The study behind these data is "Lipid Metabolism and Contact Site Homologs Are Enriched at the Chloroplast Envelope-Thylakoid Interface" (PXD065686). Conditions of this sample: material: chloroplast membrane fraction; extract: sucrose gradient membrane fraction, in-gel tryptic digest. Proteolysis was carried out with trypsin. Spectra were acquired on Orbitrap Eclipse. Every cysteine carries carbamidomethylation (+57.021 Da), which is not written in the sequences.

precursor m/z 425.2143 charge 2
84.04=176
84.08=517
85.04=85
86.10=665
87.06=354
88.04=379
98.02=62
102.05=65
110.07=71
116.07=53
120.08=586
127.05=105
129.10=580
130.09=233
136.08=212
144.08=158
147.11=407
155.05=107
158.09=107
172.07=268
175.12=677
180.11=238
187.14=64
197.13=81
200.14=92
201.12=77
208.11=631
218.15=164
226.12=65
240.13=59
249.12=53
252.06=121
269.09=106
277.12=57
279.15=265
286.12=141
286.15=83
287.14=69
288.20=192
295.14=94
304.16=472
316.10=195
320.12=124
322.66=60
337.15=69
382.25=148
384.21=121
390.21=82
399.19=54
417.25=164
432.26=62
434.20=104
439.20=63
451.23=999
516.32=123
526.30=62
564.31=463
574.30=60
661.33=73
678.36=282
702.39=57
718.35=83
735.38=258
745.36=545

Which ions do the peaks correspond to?
175.12 is y1 +R | 304.16 is y2 +E | 451.23 is y3 +F | 564.31 is y4 +I | 678.36 is y5 +N | 735.38 is y6 +G | 172.07 is b2 +NG | 286.12 is b3 +N | 158.09 is y1-NH3 | 286.15 is y2-H2O | 287.14 is y2-NH3 | 434.20 is y3-NH3 | 661.33 is y5-NH3 | 718.35 is y6-NH3 | 155.05 is b2-NH3 | 269.09 is b3-NH3 | 87.06 is a1 | 144.08 is a2 | 249.12 is int FE-CO | 277.12 is int FE | 84.04 is imm. E-H2O | 86.10 is imm. L/I | 102.05 is imm. E | 120.08 is imm. F

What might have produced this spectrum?
NGNIFER - firm, 99%

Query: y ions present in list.
y1, y2, y3, y4, y5 and y6.